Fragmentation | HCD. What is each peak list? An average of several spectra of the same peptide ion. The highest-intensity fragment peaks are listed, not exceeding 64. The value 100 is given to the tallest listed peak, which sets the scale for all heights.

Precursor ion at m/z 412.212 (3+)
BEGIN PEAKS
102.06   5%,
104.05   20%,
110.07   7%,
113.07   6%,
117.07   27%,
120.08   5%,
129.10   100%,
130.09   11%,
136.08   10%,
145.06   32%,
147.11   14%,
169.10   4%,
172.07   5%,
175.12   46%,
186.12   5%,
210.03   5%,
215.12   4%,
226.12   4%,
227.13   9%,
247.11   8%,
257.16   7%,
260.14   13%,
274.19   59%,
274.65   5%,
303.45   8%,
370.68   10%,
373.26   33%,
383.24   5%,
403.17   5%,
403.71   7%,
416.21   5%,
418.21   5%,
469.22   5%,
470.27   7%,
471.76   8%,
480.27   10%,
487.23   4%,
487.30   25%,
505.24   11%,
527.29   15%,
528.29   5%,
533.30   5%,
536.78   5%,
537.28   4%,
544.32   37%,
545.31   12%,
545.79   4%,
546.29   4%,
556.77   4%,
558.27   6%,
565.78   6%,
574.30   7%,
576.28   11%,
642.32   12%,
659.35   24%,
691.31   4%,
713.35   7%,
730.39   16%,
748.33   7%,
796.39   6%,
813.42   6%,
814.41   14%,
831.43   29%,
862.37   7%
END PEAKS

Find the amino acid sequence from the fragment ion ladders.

The precursor ion (m/z 412.212, charge 3+) has a neutral mass of 1233.614 Da.

y ladder as read from the C-terminus, with water plus a proton (19.018) as the base:
y1 175.12: +156.10 = R
y2 274.19: +99.07 = V
y3 373.26: +99.07 = V
y4 487.30: +114.04 = N
y5 544.32: +57.02 = G
y6 659.35: +115.03 = tentatively D
y7 730.39: +71.04 = A
y8 831.43: +101.04 = T
Mass difference, last y ion to MH+: 403.19 = a gap (residues unknown)

b ions in order from the N-terminus, measured from a proton (1.007):
b2 145.06: +144.05 = a gap, perhaps G + S
b ion 505.24: +360.18 = a gap (residues unknown)
b ion 576.28: +71.04 = A
b ion 691.31: +115.03 = tentatively D
b ion 748.33: +57.02 = G
b ion 862.37: +114.04 = N
Step from the final b ion to the whole peptide (MH+ - H2O): 354.24 = a gap (residues unknown)

Between the cleavages of b 145.06 and y 831.43, by the precursor mass: 259.14 = a gap, perhaps K + M

Partial sequence: [144.05][259.14]TA[115.03]GNVVR.

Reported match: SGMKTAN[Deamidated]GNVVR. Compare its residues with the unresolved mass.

SG weighs 144.053, for the gap of 144.05.
MK weighs 259.135, for the gap of 259.14.
N[Deamidated] weighs 115.027, for the gap of 115.03.
Its calculated mass is 1233.614 Da, and the precursor gives 1233.614.

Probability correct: 99%
Matched peaks:
104.05 → Imm-M
117.07 → a2
145.06 → b2
172.07 → int(GN)
175.12 → y1
257.16 → y2-NH3
260.14 → int(MK)
274.19 → y2
373.26 → y3
416.21 → int(KTAN[Deamidated])
418.21 → int(GMKT)
470.27 → y4-NH3
471.76 → y9-NH3 2+
480.27 → y9 2+
487.23 → b5-H2O
487.30 → y4
505.24 → b5
527.29 → y5-NH3
528.29 → y5-NH3 isotope
536.78 → y10-H2O 2+
537.28 → y10-NH3 2+
544.32 → y5
545.79 → y10 2+
546.29 → y10 2+ isotope
558.27 → b6-H2O
565.78 → y11-NH3 2+
574.30 → y11 2+
576.28 → b6
642.32 → y6-NH3
659.35 → y6
691.31 → b7
713.35 → y7-NH3
730.39 → y7
748.33 → b8
813.42 → y8-H2O
814.41 → y8-NH3
831.43 → y8
862.37 → b9